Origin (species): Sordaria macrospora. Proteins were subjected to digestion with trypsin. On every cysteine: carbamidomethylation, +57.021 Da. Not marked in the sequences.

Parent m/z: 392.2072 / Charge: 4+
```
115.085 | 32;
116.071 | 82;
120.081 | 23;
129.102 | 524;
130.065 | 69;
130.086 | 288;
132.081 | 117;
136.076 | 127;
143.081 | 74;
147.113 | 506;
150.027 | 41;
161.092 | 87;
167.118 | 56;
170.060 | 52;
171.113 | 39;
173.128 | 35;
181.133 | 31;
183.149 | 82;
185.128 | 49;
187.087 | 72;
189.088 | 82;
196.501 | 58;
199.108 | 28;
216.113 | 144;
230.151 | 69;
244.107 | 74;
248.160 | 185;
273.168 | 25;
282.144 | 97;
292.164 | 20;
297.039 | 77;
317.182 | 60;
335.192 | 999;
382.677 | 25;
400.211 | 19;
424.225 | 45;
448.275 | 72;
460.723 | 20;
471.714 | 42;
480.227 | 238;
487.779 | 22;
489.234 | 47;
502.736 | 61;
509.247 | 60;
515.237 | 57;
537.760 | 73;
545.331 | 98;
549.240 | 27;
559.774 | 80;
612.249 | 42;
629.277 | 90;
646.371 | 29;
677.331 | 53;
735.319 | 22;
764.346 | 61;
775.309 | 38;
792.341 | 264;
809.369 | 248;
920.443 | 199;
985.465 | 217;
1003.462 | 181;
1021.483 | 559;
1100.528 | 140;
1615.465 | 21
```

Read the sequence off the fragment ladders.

The neutral mass of the precursor (m/z 392.2072, 4+) is 1564.800 Da.

y ladder from the C-terminus, baseline water + proton = 19.018:
y1 147.113: +128.095 = K
y2 248.160: +101.047 = T
y3 335.192: +87.032 = S
y4 448.275: +113.083 = L/I
y5 545.331: +97.056 = P
y6 646.371: +101.040 = T
Mass difference, last y ion to MH+: 919.44 = an unassigned stretch

From a start of one proton (1.007), the b ions read from the N-terminal end:
b2 244.107: +243.100 = a gap that could be D + Q, or E + N, or G + W
b3 400.211: +156.104 = R
b4 515.237: +115.026 = D
b5 629.277: +114.040 = N
b6 792.341: +163.064 = Y
b7 920.443: +128.102 = K
b8 1021.483: +101.040 = T

Combined: [243.100]RDNYKTPLSTK. These steps give only the mass of each gap. Leu and Ile weigh the same, so both are written L.

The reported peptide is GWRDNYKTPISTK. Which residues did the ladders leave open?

GW weighs 243.101, for the gap of 243.100.
Whole peptide: calculated 1564.800 Da, measured 1564.800.

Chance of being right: 0.99
Peak assignments:
* 147.113 = y1
* 248.160 = y2
* 335.192 = y3
* 448.275 = y4
* 545.331 = y5
* 273.168 = y5^2+
* 646.371 = y6
* 244.107 = b2
* 400.211 = b3
* 515.237 = b4
* 629.277 = b5
* 792.341 = b6
* 920.443 = b7
* 460.723 = b7^2+
* 1021.483 = b8
* 559.774 = b9^2+
* 129.102 = y1-H2O
* 130.086 = y1-NH3
* 230.151 = y2-H2O
* 116.071 = y2-NH3^2+
* 317.182 = y3-H2O
* 612.249 = b5-NH3
* 775.309 = b6-NH3
* 1003.462 = b8-H2O
* 502.736 = b8-NH3^2+
* 1100.528 = b9-H2O
* 216.113 = a2
* 764.346 = a6
* 161.092 = internal-ST-CO
* 171.113 = internal-TP-CO
* 189.088 = internal-ST
* 199.108 = internal-TP
* 292.164 = internal-YK
* 549.240 = internal-RDNY
* 136.076 = imm Y